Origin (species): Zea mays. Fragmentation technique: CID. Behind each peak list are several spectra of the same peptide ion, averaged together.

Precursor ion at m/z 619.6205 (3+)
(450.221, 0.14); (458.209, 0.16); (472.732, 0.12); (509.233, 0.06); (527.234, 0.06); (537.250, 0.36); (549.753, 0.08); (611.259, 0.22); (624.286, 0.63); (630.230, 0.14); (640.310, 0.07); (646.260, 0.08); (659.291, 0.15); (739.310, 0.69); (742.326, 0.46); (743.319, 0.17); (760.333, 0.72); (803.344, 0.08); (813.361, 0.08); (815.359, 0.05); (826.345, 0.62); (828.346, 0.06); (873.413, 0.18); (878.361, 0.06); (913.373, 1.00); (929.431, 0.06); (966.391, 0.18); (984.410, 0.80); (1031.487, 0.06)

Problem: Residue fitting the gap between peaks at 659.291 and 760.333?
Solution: The residue mass of threonine (T) is 101.048, which matches the gap of 101.042.

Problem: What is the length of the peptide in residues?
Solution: 18 amino acid residues.

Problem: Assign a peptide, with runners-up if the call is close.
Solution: ISEQSNTLASSDSSTSSR [99%]

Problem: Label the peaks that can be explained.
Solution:
y4: 450.221
y5 +S: 537.250
y6 +S: 624.286
y7 +D: 739.310
y8 +S: 826.345
y9 +S: 913.373
y10 +A: 984.410
b4: 458.209
b6 +SN: 659.291
b7 +T: 760.333
b8 +L: 873.413
b10 +AS: 1031.487
y10-H2O: 966.391
b5-H2O: 527.234
b7-H2O: 742.326
b7-NH3: 743.319